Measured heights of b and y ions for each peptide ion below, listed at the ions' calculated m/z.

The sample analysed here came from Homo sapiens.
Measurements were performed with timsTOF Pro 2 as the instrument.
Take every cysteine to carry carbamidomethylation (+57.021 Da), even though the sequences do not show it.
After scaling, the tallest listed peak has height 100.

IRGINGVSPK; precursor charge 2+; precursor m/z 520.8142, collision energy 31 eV
<pre>
Peak: 331.198 / 100 [y3]
Peak: 611.362 / 82 [b6]
Peak: 440.298 / 71 [b4]
Peak: 797.463 / 60 [b8]
Peak: 487.287 / 46 [y5]
Peak: 554.341 / 43 [b5]
Peak: 601.330 / 38 [y6]
Peak: 710.431 / 37 [b7]
Peak: 327.214 / 25 [b3]
Peak: 771.436 / 10 [y8]
</pre>

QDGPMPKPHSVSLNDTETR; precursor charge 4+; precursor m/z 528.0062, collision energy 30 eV
<pre>
Peak: 494.737 / 100 [b9++]
Peak: 935.443 / 82 [y8]
Peak: 742.379 / 70 [y13++]
Peak: 405.209 / 66 [y3]
Peak: 506.257 / 66 [y4]
Peak: 678.331 / 62 [y12++]
Peak: 276.167 / 56 [y2]
Peak: 621.284 / 34 [y5]
Peak: 244.093 / 33 [b2]
Peak: 735.327 / 30 [y6]
</pre>

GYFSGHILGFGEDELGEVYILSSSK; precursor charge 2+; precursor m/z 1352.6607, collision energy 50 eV
<pre>
Peak: 521.293 / 100 [y5]
Peak: 1265.595 / 60 [b12]
Peak: 797.440 / 43 [y7]
Peak: 1324.699 / 38 [y12]
Peak: 408.209 / 16 [y4]
Peak: 1625.791 / 16 [y15]
</pre>

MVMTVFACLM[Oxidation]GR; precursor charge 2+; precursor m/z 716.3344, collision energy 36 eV
<pre>
Peak: 231.116 / 100 [b2]
Peak: 652.291 / 76 [y5]
Peak: 362.157 / 72 [b3]
Peak: 723.328 / 65 [y6]
Peak: 1070.512 / 51 [y9]
Peak: 870.396 / 49 [y7]
Peak: 1201.553 / 28 [y10]
Peak: 463.204 / 23 [b4]
Peak: 709.341 / 18 [b6]
Peak: 969.464 / 10 [y8]
Peak: 379.176 / 9 [y3]
Peak: 492.260 / 8 [y4]
</pre>